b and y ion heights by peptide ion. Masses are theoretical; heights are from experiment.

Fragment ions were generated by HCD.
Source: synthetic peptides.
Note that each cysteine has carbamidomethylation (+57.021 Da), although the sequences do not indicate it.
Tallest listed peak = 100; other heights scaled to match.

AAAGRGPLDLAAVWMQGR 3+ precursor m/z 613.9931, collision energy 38
  [143.0815, 14] "b2"
  [175.1190, 27] "y1"
  [214.1186, 6] "b3"
  [232.1404, 11] "y2"
  [360.1990, 16] "y3"
  [405.2169, 15] "b9 2+"
  [427.2412, 6] "b5"
  [461.7589, 17] "b10 2+"
  [484.2627, 2] "b6"
  [491.2395, 48] "y4"
  [497.2774, 2] "b11 2+"
  [677.3188, 94] "y5"
  [694.3995, 6] "b8"
  [776.3872, 34] "y6"
  [809.4265, 100] "b9"
  [847.4243, 39] "y7"
  [849.4489, 8] "y16 2+"
  [918.4614, 18] "y8"
  [922.5105, 17] "b10"
  [993.5476, 16] "b11"
  [1064.5847, 25] "b12"
  [1163.6531, 7] "b13"

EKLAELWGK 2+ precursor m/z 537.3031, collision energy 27
  [147.1128, 9] "y1"
  [204.1343, 35] "y2"
  [258.1448, 13] "b2"
  [371.2289, 29] "b3"
  [390.2136, 31] "y3"
  [408.7343, 2] "y7 2+"
  [442.2660, 5] "b4"
  [472.7818, 34] "y8 2+"
  [503.2976, 30] "y4"
  [571.3086, 3] "b5"
  [632.3402, 31] "y5"
  [684.3926, 2] "b6"
  [703.3774, 75] "y6"
  [816.4614, 100] "y7"
  [870.4720, 2] "b7"
  [927.4935, 2] "b8"

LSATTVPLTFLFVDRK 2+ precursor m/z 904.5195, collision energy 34
  [147.1128, 2] "y1"
  [201.1234, 6] "b2"
  [303.2139, 12] "y2"
  [373.2082, 3] "b4"
  [418.2408, 2] "y3"
  [474.2558, 1] "b5"
  [517.3093, 1] "y4"
  [573.3243, 1] "b6"
  [618.3610, 6] "y10 2+"
  [664.3777, 4] "y5"
  [777.4617, 3] "y6"
  [924.5302, 4] "y7"
  [1025.5779, 6] "y8"
  [1138.6619, 2] "y9"
  [1235.7147, 100] "y10"
  [1334.7831, 7] "y11"
  [1435.8308, 6] "y12"
  [1536.8784, 3] "y13"

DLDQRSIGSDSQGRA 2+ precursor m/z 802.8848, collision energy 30
  [518.2681, 27] "y5"
  [631.3158, 100] "y12 2+"
  [745.3713, 41] "y14 2+"
  [758.3610, 5] "b14 2+"
  [777.3486, 9] "y8"
  [977.4647, 5] "y10"
  [1087.5015, 18] "b10"

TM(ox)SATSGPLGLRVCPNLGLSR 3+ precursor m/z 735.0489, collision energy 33
  [175.1190, 5] "y1"
  [249.0903, 23] "b2"
  [336.1224, 7] "b3"
  [407.1595, 2] "b4"
  [432.2565, 2] "y4"
  [586.3218, 2] "y10 2+"
  [671.3746, 5] "y12 2+"
  [756.4363, 5] "y7"
  [776.4431, 15] "y14 2+"
  [804.9538, 29] "y15 2+"
  [848.4698, 39] "y16 2+"
  [898.9936, 54] "y17 2+"
  [916.4669, 3] "y8"
  [934.5122, 26] "y18 2+"
  [978.0282, 100] "y19 2+"
  [1015.5353, 3] "y9"

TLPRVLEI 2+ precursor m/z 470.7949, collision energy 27
  [132.1019, 9] "y1"
  [215.1390, 16] "b2"
  [363.7291, 11] "y6 2+"
  [567.3613, 2] "b5"
  [680.4454, 5] "b6"
  [726.4509, 100] "y6"
  [809.4880, 10] "b7"

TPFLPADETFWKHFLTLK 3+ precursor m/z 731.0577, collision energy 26
  [147.1128, 1] "y1"
  [199.1077, 7] "b2"
  [346.1761, 16] "b3"
  [361.2445, 1] "y3"
  [459.2602, 18] "b4"
  [621.3970, 1] "y5"
  [660.8768, 1] "y10 2+"
  [725.3981, 12] "y11 2+"
  [758.4559, 4] "y6"
  [782.9116, 1] "y12 2+"
  [818.4301, 3] "y13 2+"
  [866.9565, 100] "y14 2+"
  [886.5509, 1] "y7"
  [923.4985, 18] "y15 2+"
  [997.0327, 24] "y16 2+"
  [1045.5591, 1] "y17 2+"

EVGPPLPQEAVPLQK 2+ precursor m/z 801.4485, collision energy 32
  [147.1128, 6] "y1"
  [229.1183, 2] "b2"
  [275.1714, 10] "y2"
  [286.1397, 1] "b3"
  [383.1925, 1] "b4"
  [388.2554, 3] "y3"
  [480.2453, 2] "b5"
  [485.3082, 100] "y4"
  [505.2875, 11] "y9 2+"
  [584.3766, 6] "y5"
  [593.3293, 13] "b6"
  [610.3559, 2] "y11 2+"
  [655.4138, 5] "y6"
  [658.8823, 50] "y12 2+"
  [687.3930, 8] "y13 2+"
  [784.4564, 4] "y7"
  [912.5149, 2] "y8"
  [1009.5677, 66] "y9"
  [1018.5204, 1] "b10"
  [1117.5887, 3] "b11"
  [1122.6517, 3] "y10"
  [1219.7045, 15] "y11"
  [1316.7573, 2] "y12"
  [1373.7787, 3] "y13"

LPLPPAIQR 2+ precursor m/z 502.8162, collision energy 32
  [175.1190, 2] "y1"
  [211.1441, 41] "b2"
  [292.6794, 9] "y5 2+"
  [324.2282, 6] "b3"
  [341.2057, 100] "y6 2+"
  [421.2809, 2] "b4"
  [446.2742, 3] "y8 2+"
  [487.2987, 3] "y4"
  [584.3515, 30] "y5"
  [681.4042, 92] "y6"
  [794.4883, 22] "y7"
  [891.5411, 7] "y8"

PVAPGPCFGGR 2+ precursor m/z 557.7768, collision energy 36
  [175.1190, 3] "y1"
  [197.1284, 60] "b2"
  [268.1656, 21] "b3"
  [289.1619, 5] "y3"
  [347.1605, 17] "y6 2+"
  [375.6712, 5] "y7 2+"
  [424.1976, 39] "y8 2+"
  [436.2303, 9] "y4"
  [459.7162, 5] "y9 2+"
  [596.2609, 8] "y5"
  [693.3137, 18] "y6"
  [750.3351, 38] "y7"
  [847.3879, 100] "y8"
  [918.4250, 41] "y9"
  [1017.4935, 9] "y10"

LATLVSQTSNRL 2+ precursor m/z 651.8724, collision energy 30
  [132.1019, 3] "y1"
  [185.1284, 18] "b2"
  [286.1761, 33] "b3"
  [288.2030, 2] "y2"
  [399.2602, 14] "b4"
  [402.2459, 3] "y3"
  [452.7460, 2] "y8 2+"
  [489.2780, 10] "y4"
  [498.3286, 6] "b5"
  [559.8118, 2] "y10 2+"
  [585.3607, 2] "b6"
  [590.3256, 19] "y5"
  [718.3842, 20] "y6"
  [805.4163, 100] "y7"
  [904.4847, 54] "y8"
  [1017.5687, 14] "y9"
  [1118.6165, 15] "y10"

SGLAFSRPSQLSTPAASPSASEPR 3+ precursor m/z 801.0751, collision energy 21
  [258.1448, 6] "b3"
  [272.1717, 6] "y2"
  [329.1819, 6] "b4"
  [372.1878, 9] "y7 2+"
  [415.7038, 3] "y8 2+"
  [476.2504, 4] "b5"
  [488.2463, 1] "y4"
  [516.2671, 6] "b10 2+"
  [535.2673, 100] "y11 2+"
  [572.8091, 16] "b11 2+"
  [585.7911, 14] "y12 2+"
  [616.3251, 8] "b12 2+"
  [629.3071, 2] "y13 2+"
  [646.3155, 2] "y6"
  [666.8489, 12] "b13 2+"
  [715.3754, 1] "b14 2+"
  [719.3835, 8] "b7"
  [743.3682, 36] "y7"
  [750.8939, 9] "b15 2+"
  [786.4125, 11] "b16 2+"
  [816.4363, 2] "b8"
  [829.9285, 11] "b17 2+"
  [830.4003, 32] "y8"
  [841.9208, 2] "y17 2+"
  [901.4374, 13] "y9"
  [903.4683, 2] "b9"
  [963.4874, 5] "y19 2+"
  [972.4745, 6] "y10"
  [1031.5269, 4] "b10"
  [1037.0216, 6] "y20 2+"
  [1069.5272, 64] "y11"
  [1072.5402, 5] "y21 2+"
  [1144.6110, 6] "b11"
  [1170.5750, 5] "y12"
  [1231.6429, 7] "b12"
  [1257.6069, 3] "y13"
  [1332.6907, 35] "b13"
  [1658.8496, 2] "b17"

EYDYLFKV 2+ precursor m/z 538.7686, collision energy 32
  [118.0863, 16] "y1"
  [246.1812, 100] "y2"
  [293.1132, 6] "b2"
  [335.2021, 3] "y5 2+"
  [393.2496, 69] "y3"
  [408.1401, 6] "b3"
  [506.3337, 50] "y4"
  [571.2035, 2] "b4"
  [669.3970, 28] "y5"
  [784.4240, 42] "y6"
  [947.4873, 6] "y7"

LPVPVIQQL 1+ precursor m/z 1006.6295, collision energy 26
  [211.1441, 2] "b2"
  [260.1605, 3] "y2"
  [310.2125, 12] "b3"
  [388.2191, 5] "y3"
  [407.2653, 3] "b4"
  [501.3031, 4] "y4"
  [506.3337, 22] "b5"
  [619.4178, 28] "b6"
  [697.4243, 100] "y6"
  [747.4763, 21] "b7"
  [796.4927, 5] "y7"
  [875.5349, 22] "b8"
  [893.5455, 7] "y8"